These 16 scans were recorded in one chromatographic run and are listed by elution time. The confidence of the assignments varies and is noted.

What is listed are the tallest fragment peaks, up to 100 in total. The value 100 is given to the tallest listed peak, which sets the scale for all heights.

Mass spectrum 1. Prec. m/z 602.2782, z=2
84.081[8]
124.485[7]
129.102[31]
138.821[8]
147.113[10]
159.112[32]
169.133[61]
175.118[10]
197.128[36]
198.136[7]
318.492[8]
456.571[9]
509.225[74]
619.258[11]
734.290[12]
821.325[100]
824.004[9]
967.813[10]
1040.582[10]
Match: SVPVSDEGEER
P(correct): 0.95
Elemental formula: C48H78N14O22; Species: Toxoplasma gondii
Assigned peaks: y1 (175.118), y5 (619.258), y6 (734.290), y7 (821.325), y9++ (509.225), a2 (159.112), int VP-CO (169.133), int VP (197.128)

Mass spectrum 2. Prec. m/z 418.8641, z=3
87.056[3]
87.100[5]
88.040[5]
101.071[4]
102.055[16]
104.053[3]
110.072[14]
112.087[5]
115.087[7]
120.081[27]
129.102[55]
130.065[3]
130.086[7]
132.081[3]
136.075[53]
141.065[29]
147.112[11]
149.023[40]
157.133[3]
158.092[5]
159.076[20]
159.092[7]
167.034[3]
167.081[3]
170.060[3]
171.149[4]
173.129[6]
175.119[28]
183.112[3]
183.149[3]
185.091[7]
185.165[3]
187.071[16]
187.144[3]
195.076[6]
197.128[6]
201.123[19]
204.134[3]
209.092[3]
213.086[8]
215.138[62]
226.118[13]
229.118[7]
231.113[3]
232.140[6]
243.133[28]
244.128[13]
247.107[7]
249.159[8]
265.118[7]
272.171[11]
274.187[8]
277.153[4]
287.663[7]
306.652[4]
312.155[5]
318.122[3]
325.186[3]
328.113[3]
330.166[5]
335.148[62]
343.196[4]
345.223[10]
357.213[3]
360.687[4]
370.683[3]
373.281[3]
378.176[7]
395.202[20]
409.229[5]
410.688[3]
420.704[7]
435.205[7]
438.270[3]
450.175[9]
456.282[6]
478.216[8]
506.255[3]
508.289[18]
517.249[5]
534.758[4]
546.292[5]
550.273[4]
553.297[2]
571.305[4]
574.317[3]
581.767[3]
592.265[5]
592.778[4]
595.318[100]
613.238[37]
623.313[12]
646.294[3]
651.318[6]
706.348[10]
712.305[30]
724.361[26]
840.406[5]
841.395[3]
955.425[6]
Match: ADLDKVYDC(+57.02)R
P(correct): 0.99
Elemental formula: C52H83N15O19S; Species: Toxoplasma gondii
Assigned peaks: y1 (175.119), y2 (335.148), y3 (450.175), y4 (613.238), y5 (712.305), y6 (840.406), y6++ (420.704), y7 (955.425), y7++ (478.216), y8++ (534.758), b2 (187.071), y1-NH3 (158.092), y2-NH3 (318.122), a2 (159.076), int DKV (343.196), int LDK (357.213), int LDKV (456.282), int DKVY (506.255), imm. D (88.040), imm. R-NH3 (112.087), imm. Y (136.075)

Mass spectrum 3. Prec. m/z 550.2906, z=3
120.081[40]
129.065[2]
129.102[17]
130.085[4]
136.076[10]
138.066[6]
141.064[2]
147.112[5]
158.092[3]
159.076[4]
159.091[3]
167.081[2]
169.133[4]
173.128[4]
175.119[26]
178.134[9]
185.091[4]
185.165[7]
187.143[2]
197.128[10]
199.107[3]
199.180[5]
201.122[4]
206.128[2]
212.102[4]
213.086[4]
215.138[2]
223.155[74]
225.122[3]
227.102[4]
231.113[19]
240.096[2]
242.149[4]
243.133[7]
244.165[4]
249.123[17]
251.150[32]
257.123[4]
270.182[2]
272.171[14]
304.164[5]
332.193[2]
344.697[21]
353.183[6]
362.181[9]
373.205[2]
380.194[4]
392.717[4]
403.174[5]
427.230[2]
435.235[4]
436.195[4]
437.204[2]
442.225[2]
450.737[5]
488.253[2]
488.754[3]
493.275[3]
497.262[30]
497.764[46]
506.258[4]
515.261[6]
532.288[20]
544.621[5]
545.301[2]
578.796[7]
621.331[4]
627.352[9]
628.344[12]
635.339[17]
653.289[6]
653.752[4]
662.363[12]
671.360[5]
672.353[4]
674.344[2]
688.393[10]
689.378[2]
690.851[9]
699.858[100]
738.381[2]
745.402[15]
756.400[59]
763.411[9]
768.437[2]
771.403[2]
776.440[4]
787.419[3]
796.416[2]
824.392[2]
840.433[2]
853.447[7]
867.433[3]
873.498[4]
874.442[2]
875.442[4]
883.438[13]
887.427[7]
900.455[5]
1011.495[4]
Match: HIELQQPDRPPYR
P(correct): 0.99
Elemental formula: C73H113N23O21; Species: Toxoplasma gondii
Assigned peaks: y1 (175.119), y3 (435.235), y4 (532.288), y5 (688.393), y5++ (344.697), y7++ (450.737), y9++ (578.796), y10++ (635.339), y11++ (699.858), y12++ (756.400), b2 (251.150), b3 (380.194), b4 (493.275), b5 (621.331), y1-NH3 (158.092), y4-NH3 (515.261), y5-NH3 (671.360), y7-NH3 (883.438), y7-NH3++ (442.225), y8-NH3 (1011.495), y8-NH3++ (506.258), y11-H2O++ (690.851), b3-H2O (362.181), a2 (223.155), int PD-CO (185.091), int PD (213.086), int IE-CO (215.138), int IE-H2O (225.122), int LQ (242.149), int IE (243.133), int QQ (257.123), imm. Y (136.076)

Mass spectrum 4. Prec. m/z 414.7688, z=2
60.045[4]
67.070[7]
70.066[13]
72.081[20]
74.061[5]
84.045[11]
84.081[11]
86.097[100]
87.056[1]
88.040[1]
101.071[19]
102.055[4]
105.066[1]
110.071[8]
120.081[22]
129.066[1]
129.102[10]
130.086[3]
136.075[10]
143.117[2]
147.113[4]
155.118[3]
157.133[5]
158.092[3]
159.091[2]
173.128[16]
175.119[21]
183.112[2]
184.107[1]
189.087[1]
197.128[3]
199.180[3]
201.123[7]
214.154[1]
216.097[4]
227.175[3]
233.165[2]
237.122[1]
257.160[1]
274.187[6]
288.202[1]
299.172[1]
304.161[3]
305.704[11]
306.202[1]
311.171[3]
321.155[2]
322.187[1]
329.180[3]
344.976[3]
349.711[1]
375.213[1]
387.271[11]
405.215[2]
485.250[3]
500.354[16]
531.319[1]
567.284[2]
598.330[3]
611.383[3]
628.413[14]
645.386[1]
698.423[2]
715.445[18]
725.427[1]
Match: LSQILVR
P(correct): 0.90
Elemental formula: C37H69N11O10
Assigned peaks: y1 (175.119), y2 (274.187), y3 (387.271), y4 (500.354), y5 (628.413), y6 (715.445), b2 (201.123), b3 (329.180), y1-NH3 (158.092), y2-NH3 (257.160), y5-NH3 (611.383), y6-NH3 (698.423), y6-NH3++ (349.711), b2-H2O (183.112), b3-H2O (311.171), a2 (173.128), int IL-CO (199.180), int SQ (216.097), int IL (227.175), imm. S (60.045), imm. V (72.081), imm. Q-NH3 (84.045), imm. L/I (86.097), imm. Q (101.071)

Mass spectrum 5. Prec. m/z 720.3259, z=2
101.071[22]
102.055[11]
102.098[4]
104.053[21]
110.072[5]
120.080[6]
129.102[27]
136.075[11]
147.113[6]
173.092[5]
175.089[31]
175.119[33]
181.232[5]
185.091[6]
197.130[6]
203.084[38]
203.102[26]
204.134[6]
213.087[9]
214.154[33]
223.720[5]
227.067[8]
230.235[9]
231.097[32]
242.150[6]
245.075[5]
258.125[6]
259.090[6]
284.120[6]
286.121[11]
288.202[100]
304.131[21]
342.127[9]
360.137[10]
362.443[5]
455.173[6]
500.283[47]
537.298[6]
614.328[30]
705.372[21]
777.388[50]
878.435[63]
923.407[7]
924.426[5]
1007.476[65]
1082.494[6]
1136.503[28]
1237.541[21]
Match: MATEETYNPDLR
P(correct): 0.99
Elemental formula: C60H94N16O23S; Species: Toxoplasma gondii
Assigned peaks: y1 (175.119), y2 (288.202), y4 (500.283), y5 (614.328), y6 (777.388), y7 (878.435), y8 (1007.476), b2 (203.084), b3 (304.131), b3-H2O (286.121), a2 (175.089), int AT (173.092), int PD-CO (185.091), int TE-CO (203.102), int PD (213.087), int TE (231.097), int EE (259.090), int TEE-H2O (342.127), int TEE (360.137), imm. E (102.055), imm. M (104.053), imm. Y (136.075)

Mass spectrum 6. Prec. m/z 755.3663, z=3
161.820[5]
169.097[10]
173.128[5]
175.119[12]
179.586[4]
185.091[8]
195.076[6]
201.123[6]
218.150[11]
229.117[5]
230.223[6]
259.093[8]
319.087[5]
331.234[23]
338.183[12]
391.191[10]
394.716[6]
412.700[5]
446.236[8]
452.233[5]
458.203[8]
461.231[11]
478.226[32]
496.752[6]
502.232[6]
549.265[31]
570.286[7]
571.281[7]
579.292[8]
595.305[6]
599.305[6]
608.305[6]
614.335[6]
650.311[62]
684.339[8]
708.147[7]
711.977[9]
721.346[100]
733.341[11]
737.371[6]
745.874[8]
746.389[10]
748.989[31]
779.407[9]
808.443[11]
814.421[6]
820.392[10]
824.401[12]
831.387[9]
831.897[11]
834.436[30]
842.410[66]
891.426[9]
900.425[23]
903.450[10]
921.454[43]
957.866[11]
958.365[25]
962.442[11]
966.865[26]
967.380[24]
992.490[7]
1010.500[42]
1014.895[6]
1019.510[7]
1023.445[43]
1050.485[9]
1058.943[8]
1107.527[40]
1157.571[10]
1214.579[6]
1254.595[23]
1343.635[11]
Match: RQPTGSGASPAFGESLATASSER
P(correct): 0.99
Elemental formula: C93H150N30O36; Species: Toxoplasma gondii
Assigned peaks: y1 (175.119), y3 (391.191), y4 (478.226), y5 (549.265), y6 (650.311), y7 (721.346), y8 (834.436), y9 (921.454), y9++ (461.231), y11 (1107.527), y12 (1254.595), y19++ (891.426), b7 (684.339), b9 (842.410), b11 (1010.500), b12 (1157.571), b12++ (579.292), b13 (1214.579), b14 (1343.635), y9-H2O (903.450), y9-H2O++ (452.233), b8-H2O (737.371), b9-H2O (824.401), b9-H2O++ (412.700), b11-H2O (992.490), b11-H2O++ (496.752), b12-H2O++ (570.286), a9 (814.421), int PA (169.097), int SL-CO (173.128), int SP (185.091), int SL (201.123), int PAFGE (502.232)

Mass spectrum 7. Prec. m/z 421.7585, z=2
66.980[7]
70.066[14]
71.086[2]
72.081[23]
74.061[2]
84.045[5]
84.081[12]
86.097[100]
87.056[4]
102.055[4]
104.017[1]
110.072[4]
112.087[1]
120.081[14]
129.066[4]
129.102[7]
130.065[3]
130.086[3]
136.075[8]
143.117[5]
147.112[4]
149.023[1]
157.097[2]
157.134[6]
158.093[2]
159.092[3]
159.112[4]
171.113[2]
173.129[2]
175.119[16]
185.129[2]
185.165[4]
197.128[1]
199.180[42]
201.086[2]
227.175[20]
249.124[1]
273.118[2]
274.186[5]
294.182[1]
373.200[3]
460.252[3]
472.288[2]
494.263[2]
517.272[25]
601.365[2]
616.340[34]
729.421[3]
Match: LLVQDVR
P(correct): 0.70
Assigned peaks: y1 (175.119), y2 (274.186), y4 (517.272), y5 (616.340), y6 (729.421), b2 (227.175), y1-NH3 (158.093), a2 (199.180), imm. V (72.081), imm. Q-NH3 (84.045), imm. L/I (86.097), imm. R-NH3 (112.087)

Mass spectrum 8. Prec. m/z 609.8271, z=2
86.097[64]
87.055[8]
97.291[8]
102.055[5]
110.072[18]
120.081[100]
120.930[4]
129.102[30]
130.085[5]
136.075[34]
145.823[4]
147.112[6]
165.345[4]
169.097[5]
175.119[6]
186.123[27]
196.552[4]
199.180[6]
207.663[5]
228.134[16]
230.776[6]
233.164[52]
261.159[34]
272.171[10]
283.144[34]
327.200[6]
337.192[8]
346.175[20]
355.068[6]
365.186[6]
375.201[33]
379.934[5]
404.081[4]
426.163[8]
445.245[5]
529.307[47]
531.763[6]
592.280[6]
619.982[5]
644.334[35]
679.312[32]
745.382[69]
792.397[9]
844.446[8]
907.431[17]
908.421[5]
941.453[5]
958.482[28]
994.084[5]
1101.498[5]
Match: no confident match

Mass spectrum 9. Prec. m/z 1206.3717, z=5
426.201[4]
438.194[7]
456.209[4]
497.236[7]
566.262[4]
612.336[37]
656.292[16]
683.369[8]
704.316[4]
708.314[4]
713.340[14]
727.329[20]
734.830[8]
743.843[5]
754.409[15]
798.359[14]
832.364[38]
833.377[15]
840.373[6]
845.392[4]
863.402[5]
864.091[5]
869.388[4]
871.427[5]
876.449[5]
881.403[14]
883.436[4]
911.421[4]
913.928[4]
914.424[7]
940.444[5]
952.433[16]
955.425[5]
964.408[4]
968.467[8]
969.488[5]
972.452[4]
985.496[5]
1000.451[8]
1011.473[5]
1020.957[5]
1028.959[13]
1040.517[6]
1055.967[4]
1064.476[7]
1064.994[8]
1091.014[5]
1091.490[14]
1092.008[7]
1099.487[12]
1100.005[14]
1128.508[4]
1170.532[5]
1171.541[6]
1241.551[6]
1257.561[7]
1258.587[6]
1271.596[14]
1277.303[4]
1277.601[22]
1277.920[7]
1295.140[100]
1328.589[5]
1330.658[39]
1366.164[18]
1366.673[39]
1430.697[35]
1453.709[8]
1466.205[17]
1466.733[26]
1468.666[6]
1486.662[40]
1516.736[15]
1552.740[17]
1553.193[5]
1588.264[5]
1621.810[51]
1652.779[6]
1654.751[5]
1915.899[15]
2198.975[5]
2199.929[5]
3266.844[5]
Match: none found

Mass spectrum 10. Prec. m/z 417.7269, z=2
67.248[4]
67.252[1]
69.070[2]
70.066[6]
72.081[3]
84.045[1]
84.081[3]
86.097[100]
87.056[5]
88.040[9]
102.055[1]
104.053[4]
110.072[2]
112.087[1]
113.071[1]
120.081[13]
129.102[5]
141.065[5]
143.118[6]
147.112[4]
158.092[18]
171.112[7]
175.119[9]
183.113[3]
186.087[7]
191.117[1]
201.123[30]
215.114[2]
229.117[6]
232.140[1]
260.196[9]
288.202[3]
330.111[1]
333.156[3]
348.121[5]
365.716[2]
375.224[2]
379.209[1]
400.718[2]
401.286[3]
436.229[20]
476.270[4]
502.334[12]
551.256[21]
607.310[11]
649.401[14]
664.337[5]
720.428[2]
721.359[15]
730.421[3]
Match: none found

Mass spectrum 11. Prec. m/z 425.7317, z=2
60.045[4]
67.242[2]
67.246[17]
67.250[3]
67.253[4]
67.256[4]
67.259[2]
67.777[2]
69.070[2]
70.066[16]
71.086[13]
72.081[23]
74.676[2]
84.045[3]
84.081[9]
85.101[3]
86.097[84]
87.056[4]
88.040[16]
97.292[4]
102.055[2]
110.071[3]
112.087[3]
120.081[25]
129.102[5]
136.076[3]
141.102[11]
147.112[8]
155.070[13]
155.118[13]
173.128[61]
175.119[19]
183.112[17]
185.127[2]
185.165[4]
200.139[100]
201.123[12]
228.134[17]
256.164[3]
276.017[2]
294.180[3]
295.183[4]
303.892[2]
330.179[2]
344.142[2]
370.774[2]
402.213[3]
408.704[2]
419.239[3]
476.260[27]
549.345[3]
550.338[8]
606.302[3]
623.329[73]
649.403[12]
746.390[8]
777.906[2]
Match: NIFGPFR
P(correct): 0.60
Assigned peaks: y1 (175.119), y3 (419.239), y4 (476.260), y5 (623.329), b2 (228.134), y3-NH3 (402.213), y5-NH3 (606.302), a1 (87.056), a2 (200.139), imm. P (70.066), imm. L/I (86.097), imm. R-NH3 (112.087), imm. F (120.081)

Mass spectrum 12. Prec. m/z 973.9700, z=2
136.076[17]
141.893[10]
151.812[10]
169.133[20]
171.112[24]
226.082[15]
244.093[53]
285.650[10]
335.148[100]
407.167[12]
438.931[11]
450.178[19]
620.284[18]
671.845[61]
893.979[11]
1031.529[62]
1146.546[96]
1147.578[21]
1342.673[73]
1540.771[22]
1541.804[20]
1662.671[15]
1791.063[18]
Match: ENYPTPVNGQLLGIDC(+57.02)R as its M+1 isotope
P(correct): 0.80
Assigned peaks: y2 (335.148), y3 (450.178), y5 (620.284), y9 (1031.529), b2 (244.093), b2-H2O (226.082), imm. Y (136.076)

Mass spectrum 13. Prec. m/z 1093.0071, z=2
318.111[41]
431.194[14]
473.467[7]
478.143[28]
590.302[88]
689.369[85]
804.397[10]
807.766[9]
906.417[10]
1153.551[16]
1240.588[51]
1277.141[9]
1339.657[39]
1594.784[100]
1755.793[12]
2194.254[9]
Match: MGEIC(+57.02)PGTVSSYVDVPNFGR
P(correct): 0.90
Elemental formula: C94H145N25O31S2; Species: Toxoplasma gondii
Assigned peaks: y5 (590.302), y6 (689.369), y7 (804.397), y10 (1153.551), y11 (1240.588), y12 (1339.657), y15 (1594.784), b3 (318.111), b4 (431.194)

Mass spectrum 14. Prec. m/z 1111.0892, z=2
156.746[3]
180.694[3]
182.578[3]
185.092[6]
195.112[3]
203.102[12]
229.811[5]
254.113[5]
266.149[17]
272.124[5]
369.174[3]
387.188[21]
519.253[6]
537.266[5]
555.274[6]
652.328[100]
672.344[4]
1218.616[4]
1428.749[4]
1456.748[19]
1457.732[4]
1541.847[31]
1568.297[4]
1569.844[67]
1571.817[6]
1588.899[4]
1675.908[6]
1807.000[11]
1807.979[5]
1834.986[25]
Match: FGDLLSSC(+57.02)RPLPILPPAPSSP
P(correct): 0.90
Elemental formula: C101H161N25O29S; Species: Toxoplasma gondii
Assigned peaks: y2 (203.102), y4 (387.188), y6 (555.274), y7 (652.328), y16 (1675.908), b12++ (672.344), b13 (1456.748), b14 (1569.844), b17 (1834.986), y2-H2O (185.092), y3-H2O (272.124), y4-H2O (369.174), y6-H2O (537.266), y15-NH3 (1571.817), a14 (1541.847), a17 (1807.000), int PP (195.112), int PPA (266.149)

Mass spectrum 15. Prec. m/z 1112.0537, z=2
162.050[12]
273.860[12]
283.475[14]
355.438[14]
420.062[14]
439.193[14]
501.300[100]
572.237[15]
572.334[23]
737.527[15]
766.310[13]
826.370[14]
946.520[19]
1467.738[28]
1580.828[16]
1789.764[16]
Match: AAAGDADALSTFWSSSLAPLGSK
P(correct): 0.90
Elemental formula: C98H151N25O34; Species: Toxoplasma gondii
Assigned peaks: y5 (501.300), y6 (572.334), y10 (946.520), y14 (1467.738), y15 (1580.828), b7 (572.237), b6-H2O (439.193)

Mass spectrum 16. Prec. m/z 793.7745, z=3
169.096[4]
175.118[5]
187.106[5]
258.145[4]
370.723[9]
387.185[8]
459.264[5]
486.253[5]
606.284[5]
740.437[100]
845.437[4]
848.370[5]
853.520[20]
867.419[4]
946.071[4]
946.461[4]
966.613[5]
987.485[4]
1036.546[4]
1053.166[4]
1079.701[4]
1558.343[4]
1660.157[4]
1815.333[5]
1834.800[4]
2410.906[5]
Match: SVAEVNATC(+57.02)PSLALLLPALGNLR
P(correct): 0.90
Elemental formula: C104H179N29O32S; Species: Toxoplasma gondii
Assigned peaks: y1 (175.118), y4 (459.264), y7 (740.437), y7++ (370.723), y8 (853.520), y9 (966.613), b2 (187.106), b3 (258.145), b4 (387.185), b5 (486.253), b2-H2O (169.096)

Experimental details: Derived from Toxoplasma gondii GT1. RON4 immunoprecipitate run into SDS-PAGE gel, in-gel trypsin digestion, nanoLC (Easy nLC 1000, C18) on Q Exactive Plus Orbitrap. Digestion of the proteins employed trypsin. Which instrument? Q Exactive Plus.